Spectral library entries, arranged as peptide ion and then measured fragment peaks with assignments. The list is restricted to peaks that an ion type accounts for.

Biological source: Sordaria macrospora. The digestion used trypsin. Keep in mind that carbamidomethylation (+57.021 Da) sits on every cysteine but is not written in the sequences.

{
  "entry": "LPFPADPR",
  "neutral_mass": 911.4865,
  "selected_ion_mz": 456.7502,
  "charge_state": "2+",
  "masses": [70.063,86.097,120.081,175.119,183.149,211.143,217.133,245.128,254.161,255.145,272.171,278.148,284.124,358.212,431.192,528.245,555.288,641.327,702.357,799.401],
  "heights": [0.11,0.08,0.11,0.08,0.11,0.17,0.15,0.08,0.02,0.03,1.00,0.04,0.18,0.06,0.05,0.06,0.18,0.06,0.04,0.02],
  "ann": ["Imm-P","Imm-L/I","Imm-F","y1","a2","b2","int PF-CO","int PF","y2-H2O","y2-NH3","y2","y5^2+","int PAD","b3","int FPAD","int PFPAD","y5","b6","y6","y7"]
}
Probability: 99%